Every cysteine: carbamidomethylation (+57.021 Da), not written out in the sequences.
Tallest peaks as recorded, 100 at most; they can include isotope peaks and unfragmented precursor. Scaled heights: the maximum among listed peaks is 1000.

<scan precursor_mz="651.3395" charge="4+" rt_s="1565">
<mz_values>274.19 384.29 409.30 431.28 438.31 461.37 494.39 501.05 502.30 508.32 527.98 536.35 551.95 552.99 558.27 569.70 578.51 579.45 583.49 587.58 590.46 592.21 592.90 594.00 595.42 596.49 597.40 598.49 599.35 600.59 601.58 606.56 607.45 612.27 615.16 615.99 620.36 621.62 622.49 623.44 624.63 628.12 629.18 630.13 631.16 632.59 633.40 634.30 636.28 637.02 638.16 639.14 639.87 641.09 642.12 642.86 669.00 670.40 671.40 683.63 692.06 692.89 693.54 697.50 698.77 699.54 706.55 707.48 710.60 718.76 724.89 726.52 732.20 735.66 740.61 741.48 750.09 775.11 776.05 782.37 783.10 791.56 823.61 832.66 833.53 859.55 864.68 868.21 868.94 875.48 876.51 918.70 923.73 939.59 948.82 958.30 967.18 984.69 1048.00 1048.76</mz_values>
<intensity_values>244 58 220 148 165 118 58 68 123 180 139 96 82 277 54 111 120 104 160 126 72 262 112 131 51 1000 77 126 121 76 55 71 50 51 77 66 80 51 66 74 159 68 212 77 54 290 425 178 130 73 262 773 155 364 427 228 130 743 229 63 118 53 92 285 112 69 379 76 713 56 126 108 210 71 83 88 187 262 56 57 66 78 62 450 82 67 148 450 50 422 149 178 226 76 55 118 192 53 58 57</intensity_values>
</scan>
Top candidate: PPHVPAAPTADEDLSTKPAAQVAYR
Confidence: 99%
PTMs: none | Elemental formula: C115H180N32O37 | Calculated monoisotopic mass: 2601.3187 Da | Mass error: +3.9 ppm | Share of listed intensity explained: 45% | Bond coverage: 13 of 24 | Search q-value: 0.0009 | From protein: Choline-sulfatase (betC, A0A0E7ZCA2) | Taxon: Mycobacterium tuberculosis
Fragment assignments: 409.30 = y3, 431.28 = b4, 508.32 = y4, 527.98 = b11 2+, 552.99 = y10 2+, 583.49 = b12-H2O 2+, 592.21 = b12 2+, 596.49 = y11 2+, 636.28 = y5, 641.09 = b13-H2O 2+, 670.40 = b7, 671.40 = b7 isotope, 706.55 = b14 2+, 710.60 = y13 2+, 750.09 = b15 2+, 775.11 = y14 2+, 832.66 = y15 2+, 864.68 = b17 2+, 868.21 = y16 2+, 875.48 = y8, 876.51 = y8 isotope, 918.70 = y17 2+, 967.18 = y18 2+, 1048.00 = b21 2+

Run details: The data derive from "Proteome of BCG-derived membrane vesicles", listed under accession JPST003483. The sample analysed here came from Mycobacterium tuberculosis variant bovis BCG. Sample details: strain: BCG; material: membrane vesicles; extract: SDS-PAGE in-gel tryptic digest. Enzyme used for proteolysis: trypsin. Mass spectrometer: LTQ Orbitrap Velos Pro. Fragments were measured at unit resolution, so match them within 0.5 m/z.